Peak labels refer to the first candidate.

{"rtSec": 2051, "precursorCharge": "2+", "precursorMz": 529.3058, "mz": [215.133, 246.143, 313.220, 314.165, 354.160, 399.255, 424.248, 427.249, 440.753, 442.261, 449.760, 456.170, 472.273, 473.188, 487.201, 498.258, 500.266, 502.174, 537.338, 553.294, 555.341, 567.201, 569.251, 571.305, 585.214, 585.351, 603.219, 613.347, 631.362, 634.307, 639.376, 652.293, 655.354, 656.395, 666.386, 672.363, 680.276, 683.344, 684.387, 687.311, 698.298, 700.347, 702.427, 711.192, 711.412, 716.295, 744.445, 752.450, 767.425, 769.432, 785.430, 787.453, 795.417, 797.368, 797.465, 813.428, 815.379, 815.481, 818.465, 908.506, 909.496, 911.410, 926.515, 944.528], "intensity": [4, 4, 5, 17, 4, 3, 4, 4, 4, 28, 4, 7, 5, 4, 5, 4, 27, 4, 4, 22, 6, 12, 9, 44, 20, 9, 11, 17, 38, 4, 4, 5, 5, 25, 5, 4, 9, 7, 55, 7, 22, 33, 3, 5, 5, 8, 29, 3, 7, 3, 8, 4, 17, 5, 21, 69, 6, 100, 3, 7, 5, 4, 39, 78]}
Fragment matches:
631.362 → y5
744.445 → y6 +L
815.481 → y7 +A
944.528 → y8 +E
314.165 → b3 +IEA
427.249 → b4 +L
555.341 → b5 +K
684.387 → b6 +E
813.428 → b7 +E
926.515 → b8 +L
613.347 → y5-H2O
797.465 → y7-H2O
537.338 → b5-H2O
666.386 → b6-H2O
795.417 → b7-H2O
908.506 → b8-H2O
909.496 → b8-NH3
215.133 → a2
399.255 → a4
656.395 → a6
785.430 → a7
313.220 → int(ALK)
442.261 → int(EALK)
500.266 → int(LKEE)
Peptide call: IEALKEELL (99%)
Modified residues: none | Formula: C48H84N10O16 | Monoisotopic mass: 1056.6067 Da | Explained intensity: 65% | Bond coverage: 8 of 8 | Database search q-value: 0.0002 | Protein match: Keratin, type I cytoskeletal 18 (KRT18, P05783) | Location: 203-211 | Species: Homo sapiens | Residues whose order the peaks leave open: none

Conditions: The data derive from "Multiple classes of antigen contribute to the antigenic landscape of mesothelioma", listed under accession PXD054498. This one is from Homo sapiens. Conditions of this sample: material: pleural effusion cells; clinical group: epithelioid malignant pleural mesothelioma; extract: HLA class I peptides (W6/32 immunoprecipitation). The peptides went into the measurement without being digested by a protease. Measured on Bruker Daltonics timsTOF series.